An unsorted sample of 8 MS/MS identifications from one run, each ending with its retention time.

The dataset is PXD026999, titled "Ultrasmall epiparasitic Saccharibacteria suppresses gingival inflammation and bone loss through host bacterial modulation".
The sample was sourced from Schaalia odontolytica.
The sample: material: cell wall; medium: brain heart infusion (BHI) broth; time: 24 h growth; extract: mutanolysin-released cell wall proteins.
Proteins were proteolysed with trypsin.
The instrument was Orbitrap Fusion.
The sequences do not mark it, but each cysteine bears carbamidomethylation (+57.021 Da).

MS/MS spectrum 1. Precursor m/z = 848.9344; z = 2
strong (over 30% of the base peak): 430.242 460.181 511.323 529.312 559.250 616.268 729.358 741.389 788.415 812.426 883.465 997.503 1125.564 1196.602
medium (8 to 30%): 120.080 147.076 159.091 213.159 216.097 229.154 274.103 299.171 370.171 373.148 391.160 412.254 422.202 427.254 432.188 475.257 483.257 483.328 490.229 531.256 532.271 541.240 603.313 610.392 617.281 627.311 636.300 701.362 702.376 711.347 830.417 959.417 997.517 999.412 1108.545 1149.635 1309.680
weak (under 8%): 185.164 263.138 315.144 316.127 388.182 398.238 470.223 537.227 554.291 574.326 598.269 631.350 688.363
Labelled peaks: b2 216.097 | b4-H2O 370.171 | b4 388.182 | y4 430.242 | b5-H2O 483.257 | y5 529.312 | b6-H2O 554.291 | y6-NH3 627.311 | y7 741.389 | y8 812.426 | y9 883.465 | y10 997.503 | y11-NH3 1108.545 | y11 1125.564 | y12 1196.602 | y13 1309.680
Candidate: TNATIAQNAAPDVPASR [confident, 99%]
Recorded at 116.1 min

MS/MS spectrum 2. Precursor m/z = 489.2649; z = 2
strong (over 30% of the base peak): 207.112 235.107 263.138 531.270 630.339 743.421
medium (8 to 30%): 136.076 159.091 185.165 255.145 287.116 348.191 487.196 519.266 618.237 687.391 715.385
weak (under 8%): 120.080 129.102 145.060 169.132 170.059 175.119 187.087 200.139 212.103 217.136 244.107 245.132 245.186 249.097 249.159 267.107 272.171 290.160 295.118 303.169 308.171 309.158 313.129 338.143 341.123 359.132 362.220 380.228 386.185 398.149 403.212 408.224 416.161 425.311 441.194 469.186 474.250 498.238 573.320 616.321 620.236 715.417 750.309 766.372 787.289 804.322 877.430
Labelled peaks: imm Y 136.076 | y1 175.119 | a2 207.112 | b2 235.107 | y2-NH3 255.145 | y2 272.171 | b3 348.191 | y3-NH3 386.185 | y3 403.212 | y4 474.250 | y5 531.270 | y6 630.339 | y7 743.421
Candidate: AYLVGAMPR [confident, 99%]
Recorded at 157.3 min

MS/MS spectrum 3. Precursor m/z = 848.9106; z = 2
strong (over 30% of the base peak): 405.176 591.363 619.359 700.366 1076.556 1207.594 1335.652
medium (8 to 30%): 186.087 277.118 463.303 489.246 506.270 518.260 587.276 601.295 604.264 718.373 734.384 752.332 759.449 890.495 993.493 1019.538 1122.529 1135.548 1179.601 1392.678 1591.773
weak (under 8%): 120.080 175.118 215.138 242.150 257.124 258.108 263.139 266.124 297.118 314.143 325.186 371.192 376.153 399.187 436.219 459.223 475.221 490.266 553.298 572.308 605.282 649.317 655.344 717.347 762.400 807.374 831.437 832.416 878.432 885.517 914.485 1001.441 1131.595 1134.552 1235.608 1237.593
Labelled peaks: internal-GQA 257.124 | internal-QGQ 314.143 | b4 463.303 | b5 591.363 | b7 759.449 | b8 890.495 | b9 1019.538 | b10 1076.556 | a11 1179.601 | b11 1207.594 | b12 1335.652 | b13 1392.678 | b15 1591.773
Candidate: VLIHQPAMEGMQGQAS [confident, 99%]
Recorded at 145.8 min

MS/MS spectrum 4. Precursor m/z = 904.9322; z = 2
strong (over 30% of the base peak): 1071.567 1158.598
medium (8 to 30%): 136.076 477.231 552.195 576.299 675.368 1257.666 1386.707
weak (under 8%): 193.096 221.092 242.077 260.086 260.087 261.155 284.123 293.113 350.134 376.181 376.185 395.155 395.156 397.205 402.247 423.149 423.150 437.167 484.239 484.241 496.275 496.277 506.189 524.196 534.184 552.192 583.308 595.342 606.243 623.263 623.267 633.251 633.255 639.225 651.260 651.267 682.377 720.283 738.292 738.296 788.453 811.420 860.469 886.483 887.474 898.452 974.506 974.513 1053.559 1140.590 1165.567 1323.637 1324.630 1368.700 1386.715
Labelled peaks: imm Y 136.076 | internal-GY-CO 193.096 | internal-GY 221.092 | b3-H2O 242.077 | b3 260.087 | y3 261.155 | internal-PAD 284.123 | internal-YE 293.113 | internal-GYE 350.134 | y4 376.181 | a4 395.155 | internal-PADI 397.205 | b4 423.150 | internal-SGYE 437.167 | y5 477.231 | internal-PADIV 496.277 | a5 524.196 | b5-H2O 534.184 | b5 552.195 | y6 576.299 | internal-PADIVV 595.342 | a6 623.267 | b6-H2O 633.251 | b6 651.260 | y7 675.368 | b7-H2O 720.283 | b7 738.292 | y8 788.453 | y10 974.513 | y11-H2O 1053.559 | y11 1071.567 | y12-H2O 1140.590 | y12 1158.598 | y13 1257.666 | y14-H2O 1368.700 | y14 1386.707
Candidate: DSGYEVSPADIVVTN[Deamidated]GGK [confident, 99%]
Recorded at 140.0 min

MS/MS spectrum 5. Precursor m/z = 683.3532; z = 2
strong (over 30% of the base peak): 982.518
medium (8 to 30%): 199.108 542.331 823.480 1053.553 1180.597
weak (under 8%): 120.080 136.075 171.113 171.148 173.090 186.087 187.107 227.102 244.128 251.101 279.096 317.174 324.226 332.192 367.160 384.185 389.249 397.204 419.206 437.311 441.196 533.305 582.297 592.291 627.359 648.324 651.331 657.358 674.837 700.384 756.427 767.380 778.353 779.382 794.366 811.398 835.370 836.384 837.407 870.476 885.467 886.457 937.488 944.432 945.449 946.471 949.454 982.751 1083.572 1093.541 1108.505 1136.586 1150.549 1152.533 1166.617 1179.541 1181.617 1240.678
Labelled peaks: internal-IG 171.113 | b2 186.087 | y2-NH3 187.107 | internal-PT 199.108 | internal-PE 227.102 | y4 332.192 | b4-NH3 367.160 | b4 384.185 | internal-PEVD 441.196 | y6 542.331 | y12-NH3++ 582.297 | internal-PEVDPI 651.331 | y7 657.358 | prec-NH3++ 674.837 | y8 756.427 | y9 885.467 | y10 982.518 | y11 1083.572
Candidate: ANPTPEVDPIGAGK [confident, 99%]
Recorded at 131.2 min

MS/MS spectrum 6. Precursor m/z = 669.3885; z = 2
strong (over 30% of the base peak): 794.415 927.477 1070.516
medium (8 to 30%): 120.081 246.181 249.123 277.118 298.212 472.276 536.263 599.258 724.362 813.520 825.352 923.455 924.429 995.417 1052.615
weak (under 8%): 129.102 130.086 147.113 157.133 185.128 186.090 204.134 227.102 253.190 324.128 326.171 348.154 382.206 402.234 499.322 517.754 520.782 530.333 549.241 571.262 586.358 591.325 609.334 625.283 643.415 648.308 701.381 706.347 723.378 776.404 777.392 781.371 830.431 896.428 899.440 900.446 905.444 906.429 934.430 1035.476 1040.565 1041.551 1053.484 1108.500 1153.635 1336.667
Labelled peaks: y1-H2O 129.102 | y1-NH3 130.086 | y1 147.113 | a2 157.133 | b2 185.128 | y2 204.134 | b3 298.212 | y5 499.322 | y10++ 520.782 | y6 586.358 | y7 701.381 | y8 830.431 | y9 927.477 | y10 1040.565 | y11 1153.635
Candidate: ALILPEDSPVVGK [confident, 99%]
Recorded at 156.3 min

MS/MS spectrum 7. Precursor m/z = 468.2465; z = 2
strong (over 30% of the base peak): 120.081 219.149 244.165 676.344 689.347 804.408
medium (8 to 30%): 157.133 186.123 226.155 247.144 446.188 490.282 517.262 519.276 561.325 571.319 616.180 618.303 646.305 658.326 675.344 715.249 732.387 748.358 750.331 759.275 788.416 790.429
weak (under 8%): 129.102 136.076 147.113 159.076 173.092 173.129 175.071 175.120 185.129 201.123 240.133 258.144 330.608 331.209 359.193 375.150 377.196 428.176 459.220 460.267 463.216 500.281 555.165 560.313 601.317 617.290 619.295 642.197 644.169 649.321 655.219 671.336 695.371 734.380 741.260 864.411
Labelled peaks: imm F 120.081 | y1-H2O 129.102 | y1 147.113 | internal-TG 159.076 | internal-AT 173.092 | a2 219.149 | y2-H2O 226.155 | y2 244.165 | b2 247.144 | y3 359.193 | internal-TGTD 375.150 | y5 517.262 | y6 618.303 | y7-H2O 671.336 | y7 689.347 | y8 788.416
Candidate: FVATGTDPK [confident, 99%]
Recorded at 126.7 min

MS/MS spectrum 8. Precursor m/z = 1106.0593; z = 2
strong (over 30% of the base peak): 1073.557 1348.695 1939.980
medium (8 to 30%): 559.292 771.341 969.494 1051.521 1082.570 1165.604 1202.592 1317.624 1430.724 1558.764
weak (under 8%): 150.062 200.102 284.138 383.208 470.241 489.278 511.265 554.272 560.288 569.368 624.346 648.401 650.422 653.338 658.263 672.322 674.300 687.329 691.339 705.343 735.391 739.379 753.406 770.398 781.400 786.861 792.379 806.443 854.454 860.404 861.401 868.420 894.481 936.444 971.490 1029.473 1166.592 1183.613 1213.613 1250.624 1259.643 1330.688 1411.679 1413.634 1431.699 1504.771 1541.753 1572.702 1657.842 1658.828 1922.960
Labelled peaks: b3 200.102 | internal-PWV 383.208 | y4 489.278 | internal-PWVQ 511.265 | b6 554.272 | internal-PWVQL 624.346 | b7 653.338 | y6-NH3 674.300 | y6 691.339 | internal-PWVQLD 739.379 | a8 753.406 | b8 781.400 | y7 792.379 | b9 894.481 | y10 1073.557 | y11 1202.592 | y12 1317.624 | y13 1430.724 | y14-NH3 1541.753 | y14 1558.764 | y15 1657.842 | y17-H2O 1922.960
Candidate: AAGAPWVQLDEPALTSDNLSR [confident, 99%]
Recorded at 154.7 min